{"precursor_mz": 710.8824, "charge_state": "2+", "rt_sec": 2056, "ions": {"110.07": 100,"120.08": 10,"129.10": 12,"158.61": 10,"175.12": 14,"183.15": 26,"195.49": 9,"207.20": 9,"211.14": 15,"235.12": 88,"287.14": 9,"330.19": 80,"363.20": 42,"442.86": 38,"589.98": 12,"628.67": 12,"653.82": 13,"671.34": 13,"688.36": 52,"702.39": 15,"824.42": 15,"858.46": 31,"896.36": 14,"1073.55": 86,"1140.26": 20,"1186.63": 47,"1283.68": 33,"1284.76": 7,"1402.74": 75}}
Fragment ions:
y1	175.12
y3	363.20
y6	688.36
y8	858.46
y10	1073.55
y11	1186.63
y12	1283.68
b2	235.12
y6-NH3	671.34
b3-H2O	330.19
internal PL-CO	183.15
internal PL	211.14
internal SQA	287.14
H immonium	110.07
Ranking:
1. HPLSQAVPIDTSR [almost certain, 99%]
Modifications: none; Monoisotopic mass: 1419.7470 Da; Intensity explained: 70%; Protein: Uncharacterized protein (HMPREF9195_01376, A0AA87NRL0)

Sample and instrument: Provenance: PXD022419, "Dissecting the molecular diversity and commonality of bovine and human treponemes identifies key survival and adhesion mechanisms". The sample: material: cell pellet. Protease: trypsin. MS/MS acquired on Q Exactive.